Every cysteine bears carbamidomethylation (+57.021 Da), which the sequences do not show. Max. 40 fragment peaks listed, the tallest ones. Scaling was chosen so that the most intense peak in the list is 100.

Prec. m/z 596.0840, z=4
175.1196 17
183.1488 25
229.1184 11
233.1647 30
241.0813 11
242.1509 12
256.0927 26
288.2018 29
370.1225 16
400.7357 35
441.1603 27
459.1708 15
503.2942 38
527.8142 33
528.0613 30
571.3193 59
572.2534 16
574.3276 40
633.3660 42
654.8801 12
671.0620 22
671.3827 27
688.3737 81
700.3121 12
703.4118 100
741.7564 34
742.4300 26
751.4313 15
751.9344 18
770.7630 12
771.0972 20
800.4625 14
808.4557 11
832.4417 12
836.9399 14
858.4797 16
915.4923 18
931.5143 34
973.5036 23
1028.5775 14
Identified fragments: y1+ (175.1196), y2+ (288.2018), y5+ (571.3193), y7+ (800.4625), y7++ (400.7357), y8+ (915.4923), y9+ (1028.5775), y17+++ (633.3660), y18+++ (671.0620), y19+++ (703.4118), y19++++ (527.8142), y20+++ (741.7564), y21+++ (770.7630), b3-H2O+ (256.0927), internal-LD (229.1184), internal-AVA (242.1509), y19++++ iso1 (528.0613), y21+++ iso1 (771.0972)
Rank 1: ASDPILYRPVAVALDTKGPEIR
Probability correct: 99%
Modifications: none | Formula: C107H177N29O32 | Theoretical neutral mass: 2380.3114 Da | Intensity explained: 50% | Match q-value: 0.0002 | Precursor neutral mass: 2380.307 Da | Peptide ends: one end was not made by the enzyme

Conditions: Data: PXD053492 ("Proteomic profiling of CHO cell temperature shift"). The material is from Cricetulus griseus. Conditions of this sample: strain: CHO-K1 (monoclonal antibody producing); material: cells; medium: SFM-II; treatment: 37 °C (no shift). The digest was prepared with trypsin. The measurements used Orbitrap Eclipse as the mass spectrometer and HCD for fragmentation.